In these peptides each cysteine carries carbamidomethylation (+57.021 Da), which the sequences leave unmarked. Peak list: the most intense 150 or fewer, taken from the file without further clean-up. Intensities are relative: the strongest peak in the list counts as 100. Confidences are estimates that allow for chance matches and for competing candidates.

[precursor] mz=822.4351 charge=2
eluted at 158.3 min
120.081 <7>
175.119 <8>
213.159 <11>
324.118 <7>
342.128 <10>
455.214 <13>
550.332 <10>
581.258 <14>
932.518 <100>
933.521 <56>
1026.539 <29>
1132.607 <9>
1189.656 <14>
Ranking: {"[-17.0265]-QTELGSLPVADVLYR": "fairly confident"}
Molecular formula: C74H118N18O24 | Calculated mass: 1642.8566 Da | Error: -0.6 ppm | Cleavages seen: 5 of 14 | Source protein: HECT domain E3 ubiquitin protein ligase 4 (Hectd4, E9Q2E4) | Protein's organism: Mus musculus | Order not shown by the fragments: Q1-E3, G5-L7, P8-D11, V12-Y14
Ions assigned: 175.119: y1, 213.159: int VL, 324.118: b3-H2O, 342.128: b3, 455.214: b4, 550.332: y4, 581.258: b6-H2O, 932.518: y8, 933.521: y8 13C, 1189.656: y11

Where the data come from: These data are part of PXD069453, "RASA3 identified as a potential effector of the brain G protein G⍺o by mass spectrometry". Sample from Mus musculus. Experimental condition: material: whole brain lysate immunoprecipitate; treatment: anti-Gαo IP, GTPγS; dose: 100 µM nucleotide; extract: gel plug in-gel tryptic digest. Proteolysis: trypsin. The spectra were recorded on Q Exactive Plus.